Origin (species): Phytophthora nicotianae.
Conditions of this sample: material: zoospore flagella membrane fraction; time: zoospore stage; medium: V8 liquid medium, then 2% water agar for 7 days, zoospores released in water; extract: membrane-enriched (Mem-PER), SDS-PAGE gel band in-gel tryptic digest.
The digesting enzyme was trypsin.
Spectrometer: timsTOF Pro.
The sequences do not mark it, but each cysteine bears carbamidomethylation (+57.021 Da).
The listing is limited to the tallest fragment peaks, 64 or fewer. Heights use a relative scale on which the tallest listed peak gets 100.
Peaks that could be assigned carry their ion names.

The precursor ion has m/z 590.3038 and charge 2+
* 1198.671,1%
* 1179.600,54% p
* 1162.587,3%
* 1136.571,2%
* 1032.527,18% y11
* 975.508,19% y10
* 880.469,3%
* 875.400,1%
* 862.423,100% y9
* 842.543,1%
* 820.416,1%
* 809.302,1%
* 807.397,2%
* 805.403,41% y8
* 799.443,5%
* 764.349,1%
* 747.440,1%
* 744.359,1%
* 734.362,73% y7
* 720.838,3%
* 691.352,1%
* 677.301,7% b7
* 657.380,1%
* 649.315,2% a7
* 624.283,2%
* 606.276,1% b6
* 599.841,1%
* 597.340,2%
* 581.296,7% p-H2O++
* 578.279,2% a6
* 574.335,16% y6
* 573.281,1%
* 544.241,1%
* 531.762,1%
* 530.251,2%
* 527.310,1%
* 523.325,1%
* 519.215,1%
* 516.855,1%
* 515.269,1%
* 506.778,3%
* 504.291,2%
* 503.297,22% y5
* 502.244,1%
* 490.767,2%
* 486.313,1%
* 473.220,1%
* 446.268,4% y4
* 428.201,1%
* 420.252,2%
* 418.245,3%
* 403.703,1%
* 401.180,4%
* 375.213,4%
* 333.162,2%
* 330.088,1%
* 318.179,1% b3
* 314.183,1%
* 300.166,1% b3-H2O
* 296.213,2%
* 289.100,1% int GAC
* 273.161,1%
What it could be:
1. FGLGACAGASLR 0.99
Calculated monoisotopic mass: 1178.5866 Da; Mass error: +5.4 ppm; Cleavages seen: 8 of 11; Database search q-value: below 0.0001; Measured neutral mass: 1178.593 Da; Order not fixed by the main ion series: A9-R12